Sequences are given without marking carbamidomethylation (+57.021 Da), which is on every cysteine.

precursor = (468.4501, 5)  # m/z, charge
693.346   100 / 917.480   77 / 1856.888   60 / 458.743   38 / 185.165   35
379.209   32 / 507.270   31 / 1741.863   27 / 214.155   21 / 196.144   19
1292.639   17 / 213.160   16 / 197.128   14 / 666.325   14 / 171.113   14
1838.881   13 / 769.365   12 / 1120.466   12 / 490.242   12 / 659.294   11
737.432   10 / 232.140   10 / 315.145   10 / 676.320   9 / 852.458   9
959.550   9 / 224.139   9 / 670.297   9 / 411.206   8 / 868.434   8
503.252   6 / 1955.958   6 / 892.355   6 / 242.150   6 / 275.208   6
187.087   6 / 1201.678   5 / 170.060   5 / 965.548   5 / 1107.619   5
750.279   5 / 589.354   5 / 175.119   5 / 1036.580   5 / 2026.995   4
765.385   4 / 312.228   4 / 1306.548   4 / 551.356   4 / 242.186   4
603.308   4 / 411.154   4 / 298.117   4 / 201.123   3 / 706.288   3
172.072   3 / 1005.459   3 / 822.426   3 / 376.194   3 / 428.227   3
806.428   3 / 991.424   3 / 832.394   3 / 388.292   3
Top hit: VLVAVDGSEHSHAALDWYLKK - 99%
Modifications: none; Monoisotopic mass: 2337.2117 Da; Explained intensity: 27%; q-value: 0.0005; Taxon: Nematostella vectensis; Observed mass: 2337.214 Da
Peaks accounted for:
- y16, 1856.89
- a2, 185.17
- y15, 1741.86
- b2, 213.16
- y16-H2O, 1838.88
- y5, 737.43
- y6, 852.46
- b12 3+, 411.21
- y17, 1955.96
- y2, 275.21
- y7, 965.55
- y9, 1107.62
- y8, 1036.58
- y18, 2027.00
- b3, 312.23
- y4, 551.36
- y3, 388.29

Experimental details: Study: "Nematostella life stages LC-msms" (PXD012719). The sample was sourced from Nematostella vectensis. Digestion: trypsin. The instrument in this experiment was Q Exactive. Processing: isotope clusters collapsed and converted to charge 1; other peaks left as measured.